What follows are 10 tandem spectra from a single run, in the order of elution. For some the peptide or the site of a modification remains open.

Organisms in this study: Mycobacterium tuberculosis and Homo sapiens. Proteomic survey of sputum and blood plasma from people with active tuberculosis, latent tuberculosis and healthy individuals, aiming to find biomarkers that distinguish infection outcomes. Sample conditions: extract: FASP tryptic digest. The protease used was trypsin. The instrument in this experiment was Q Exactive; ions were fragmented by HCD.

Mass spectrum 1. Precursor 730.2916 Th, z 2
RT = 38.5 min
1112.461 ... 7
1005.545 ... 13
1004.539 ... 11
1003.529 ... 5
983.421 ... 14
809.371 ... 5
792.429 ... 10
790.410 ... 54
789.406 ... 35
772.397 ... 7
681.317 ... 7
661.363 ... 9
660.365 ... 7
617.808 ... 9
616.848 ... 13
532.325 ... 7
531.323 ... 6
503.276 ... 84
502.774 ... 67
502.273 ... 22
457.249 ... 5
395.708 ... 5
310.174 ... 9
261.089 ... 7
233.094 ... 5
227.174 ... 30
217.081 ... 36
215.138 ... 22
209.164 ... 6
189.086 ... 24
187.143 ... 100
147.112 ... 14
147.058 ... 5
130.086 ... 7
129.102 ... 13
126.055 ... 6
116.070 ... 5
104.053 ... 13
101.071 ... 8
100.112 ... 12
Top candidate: SEMEC(+71.04)QNQEYK
How sure: high
Ions assigned:
147.11: y1
310.17: y2
681.32: y5
809.37: y6
983.42: y7
1112.46: y8
217.08: b2
129.10: y1-18
130.09: y1-17
189.09: a2
101.07: immonium Q
104.05: immonium M

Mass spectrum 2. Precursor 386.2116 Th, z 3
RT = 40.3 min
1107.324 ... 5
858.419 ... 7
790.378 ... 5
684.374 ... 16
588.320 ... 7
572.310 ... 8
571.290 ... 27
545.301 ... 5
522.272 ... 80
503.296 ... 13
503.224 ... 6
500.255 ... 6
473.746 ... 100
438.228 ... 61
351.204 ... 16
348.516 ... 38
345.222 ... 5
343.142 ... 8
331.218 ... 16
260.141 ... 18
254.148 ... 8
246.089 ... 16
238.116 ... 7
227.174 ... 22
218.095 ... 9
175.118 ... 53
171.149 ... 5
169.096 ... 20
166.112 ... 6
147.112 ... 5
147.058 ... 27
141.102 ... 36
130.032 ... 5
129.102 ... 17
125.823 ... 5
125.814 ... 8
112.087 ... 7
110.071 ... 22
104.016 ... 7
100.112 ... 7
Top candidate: IPAC(+71.04)IAGERR
How sure: high
Ions assigned:
175.12: y1
331.22: y2
166.11: y2(2+)
588.32: y5
351.20: y6(2+)
438.23: y7(2+)
473.75: y8(2+)
522.27: y9(2+)
348.52: y9(3+)
500.26: y4-17
571.29: y5-17
684.37: y6-17
858.42: y7-17
141.10: int. PA-28
169.10: int. PA
218.10: int. AC(+71.04)-28
246.09: int. AC(+71.04)
343.14: int. PAC(+71.04)
112.09: immonium R-17

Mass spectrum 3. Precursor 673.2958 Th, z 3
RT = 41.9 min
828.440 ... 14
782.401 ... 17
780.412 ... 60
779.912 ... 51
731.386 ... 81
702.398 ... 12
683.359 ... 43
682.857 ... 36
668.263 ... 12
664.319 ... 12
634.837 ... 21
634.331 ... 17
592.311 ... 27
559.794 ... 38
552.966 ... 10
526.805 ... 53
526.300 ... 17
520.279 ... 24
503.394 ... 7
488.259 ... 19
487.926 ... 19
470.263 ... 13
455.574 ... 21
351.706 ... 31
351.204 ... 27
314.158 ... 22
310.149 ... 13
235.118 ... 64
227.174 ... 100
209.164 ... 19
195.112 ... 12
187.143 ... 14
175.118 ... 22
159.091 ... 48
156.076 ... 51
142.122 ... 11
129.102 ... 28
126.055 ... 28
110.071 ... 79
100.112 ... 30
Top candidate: LTWASHEKMHEGDEGPGH
How sure: very low
Ions assigned:
156.08: y1
310.15: y3
668.26: y7
187.14: a2
110.07: immonium H
159.09: immonium W

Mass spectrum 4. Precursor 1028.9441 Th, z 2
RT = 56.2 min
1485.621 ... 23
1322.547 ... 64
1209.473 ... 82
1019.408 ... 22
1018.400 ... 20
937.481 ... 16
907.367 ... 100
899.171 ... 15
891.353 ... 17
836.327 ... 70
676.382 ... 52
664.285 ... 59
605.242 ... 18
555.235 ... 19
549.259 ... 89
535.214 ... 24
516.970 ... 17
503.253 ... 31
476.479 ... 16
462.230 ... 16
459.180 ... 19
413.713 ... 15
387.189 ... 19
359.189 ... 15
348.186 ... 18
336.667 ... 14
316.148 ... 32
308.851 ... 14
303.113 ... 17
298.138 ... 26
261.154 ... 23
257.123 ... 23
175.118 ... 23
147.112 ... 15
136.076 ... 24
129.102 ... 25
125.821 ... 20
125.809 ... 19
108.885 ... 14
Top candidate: LSDAGQYLC(+71.04)QAGDDSNSNK
How sure: moderate
Ions assigned:
147.11: y1
261.15: y2
348.19: y3
462.23: y4
549.26: y5
664.29: y6
836.33: y8
907.37: y9
1209.47: y11
605.24: y11(2+)
1322.55: y12
1485.62: y13
316.15: b3
387.19: b4
129.10: y1-18
1018.40: y10-17
298.14: b3-18
555.24: b6-17
359.19: a4
257.12: int. AGQ
303.11: int. C(+71.04)Q
136.08: immonium Y
1019.41: y10-17 iso1

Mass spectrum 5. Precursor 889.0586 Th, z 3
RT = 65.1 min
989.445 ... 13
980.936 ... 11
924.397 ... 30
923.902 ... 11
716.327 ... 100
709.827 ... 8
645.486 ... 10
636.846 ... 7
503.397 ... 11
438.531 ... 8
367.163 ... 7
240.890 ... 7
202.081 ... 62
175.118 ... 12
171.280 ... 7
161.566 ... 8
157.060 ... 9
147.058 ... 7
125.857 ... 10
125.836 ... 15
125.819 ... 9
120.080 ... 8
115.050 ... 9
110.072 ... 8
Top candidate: no reliable match

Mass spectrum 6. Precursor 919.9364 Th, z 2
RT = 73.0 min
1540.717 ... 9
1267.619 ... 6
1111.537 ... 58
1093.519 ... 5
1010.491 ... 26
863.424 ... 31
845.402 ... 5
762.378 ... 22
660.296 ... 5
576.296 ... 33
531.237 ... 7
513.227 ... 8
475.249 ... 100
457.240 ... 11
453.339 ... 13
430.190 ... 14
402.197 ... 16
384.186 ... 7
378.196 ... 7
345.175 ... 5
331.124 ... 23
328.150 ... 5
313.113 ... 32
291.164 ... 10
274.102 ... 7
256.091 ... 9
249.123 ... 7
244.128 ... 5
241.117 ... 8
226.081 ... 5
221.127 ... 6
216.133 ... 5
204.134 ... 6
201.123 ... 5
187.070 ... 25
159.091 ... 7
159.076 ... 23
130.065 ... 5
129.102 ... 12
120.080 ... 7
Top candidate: SAVMSGGVGGGLGSTCGLGSGK
How sure: low
Ions assigned:
204.13: y2
291.16: y3
1093.52: y13
159.08: b2
129.10: y1-18

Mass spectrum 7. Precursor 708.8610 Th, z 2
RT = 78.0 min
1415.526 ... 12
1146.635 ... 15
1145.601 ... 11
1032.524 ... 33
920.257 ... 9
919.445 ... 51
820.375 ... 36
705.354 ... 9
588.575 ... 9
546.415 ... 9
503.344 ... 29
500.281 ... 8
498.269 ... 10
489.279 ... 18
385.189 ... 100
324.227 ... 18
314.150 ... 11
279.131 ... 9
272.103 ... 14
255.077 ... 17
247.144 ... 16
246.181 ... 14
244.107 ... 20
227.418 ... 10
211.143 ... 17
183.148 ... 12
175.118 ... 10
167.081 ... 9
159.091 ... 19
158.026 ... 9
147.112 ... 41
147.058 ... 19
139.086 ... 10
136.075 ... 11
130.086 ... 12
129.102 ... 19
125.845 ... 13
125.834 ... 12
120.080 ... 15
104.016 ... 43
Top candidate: C(+71.04)PLLVDSEGWVK
How sure: moderate
Ions assigned:
147.11: y1
246.18: y2
489.28: y4
705.35: y6
820.38: y7
919.45: y8
1032.52: y9
1145.60: y10
272.10: b2
385.19: b3
498.27: b4
129.10: y1-18
130.09: y1-17
147.06: a1
244.11: a2
183.15: int. PL-28
211.14: int. PL
324.23: int. PLL
159.09: immonium W

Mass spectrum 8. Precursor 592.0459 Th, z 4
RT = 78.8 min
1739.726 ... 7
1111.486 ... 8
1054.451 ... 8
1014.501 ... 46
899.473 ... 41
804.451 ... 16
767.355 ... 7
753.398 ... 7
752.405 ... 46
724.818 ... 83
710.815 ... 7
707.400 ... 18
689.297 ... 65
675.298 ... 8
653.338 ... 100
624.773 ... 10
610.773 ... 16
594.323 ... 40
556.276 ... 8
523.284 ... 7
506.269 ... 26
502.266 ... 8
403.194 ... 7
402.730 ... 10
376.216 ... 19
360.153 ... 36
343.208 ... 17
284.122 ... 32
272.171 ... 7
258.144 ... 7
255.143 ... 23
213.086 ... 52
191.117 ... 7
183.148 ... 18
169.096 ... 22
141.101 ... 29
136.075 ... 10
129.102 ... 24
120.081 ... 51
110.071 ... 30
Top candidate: KGETFSC(+71.04)MVGHEALPLAFTQK
How sure: moderate
Ions assigned:
376.22: y3
523.28: y4
594.32: y5
707.40: y6
804.45: y7
402.73: y7(2+)
1054.45: b9
1111.49: b10
624.77: b11(2+)
689.30: b12(2+)
724.82: b13(2+)
129.10: y1-18
258.14: y2-17
506.27: y4-17
169.10: b2-17
110.07: immonium H
120.08: immonium F

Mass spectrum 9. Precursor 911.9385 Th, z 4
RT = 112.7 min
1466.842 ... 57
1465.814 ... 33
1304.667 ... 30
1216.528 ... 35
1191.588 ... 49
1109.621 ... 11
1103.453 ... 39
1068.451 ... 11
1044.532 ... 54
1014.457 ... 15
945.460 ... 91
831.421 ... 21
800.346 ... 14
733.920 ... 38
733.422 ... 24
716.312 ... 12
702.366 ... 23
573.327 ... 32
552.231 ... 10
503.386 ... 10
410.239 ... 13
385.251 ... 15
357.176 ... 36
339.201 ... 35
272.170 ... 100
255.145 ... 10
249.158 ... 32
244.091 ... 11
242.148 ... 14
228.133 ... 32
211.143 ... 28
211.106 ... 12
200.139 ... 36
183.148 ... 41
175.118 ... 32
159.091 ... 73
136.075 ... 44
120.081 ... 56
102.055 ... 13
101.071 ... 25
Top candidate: YLC(+71.04)GAHSDGQLQEGSPIQAWQLFVNEESTIPR
How sure: very low
Ions assigned:
175.12: y1
272.17: y2
385.25: y3
573.33: y5
702.37: y6
831.42: y7
945.46: y8
1044.53: y9
1191.59: y10
1304.67: y11
716.31: b6
1103.45: b10
552.23: b10(2+)
1216.53: b11
255.15: y2-17
800.35: b15-18(2+)
249.16: a2
183.15: int. PI-28
211.14: int. PI
242.15: int. QL
244.09: int. NE
339.20: int. PIQ
410.24: int. PIQA
101.07: immonium Q
102.06: immonium E
120.08: immonium F
136.08: immonium Y
159.09: immonium W

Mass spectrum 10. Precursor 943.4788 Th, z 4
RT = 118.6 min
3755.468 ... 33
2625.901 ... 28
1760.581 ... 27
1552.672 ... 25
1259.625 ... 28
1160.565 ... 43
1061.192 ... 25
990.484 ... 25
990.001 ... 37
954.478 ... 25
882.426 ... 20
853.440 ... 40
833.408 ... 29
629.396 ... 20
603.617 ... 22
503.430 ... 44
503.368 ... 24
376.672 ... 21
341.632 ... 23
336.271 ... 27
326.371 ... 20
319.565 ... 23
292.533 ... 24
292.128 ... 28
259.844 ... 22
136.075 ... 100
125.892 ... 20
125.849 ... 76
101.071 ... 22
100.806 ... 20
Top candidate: VINKDEYYSRPLQVMAAYQQIVGGVNYYFNVK selected as M+1
How sure: low
Ions assigned:
833.41: y6
1160.57: y10
1259.63: y11
853.44: b14(2+)
954.48: b16(2+)
990.00: b17(2+)
101.07: immonium Q
136.08: immonium Y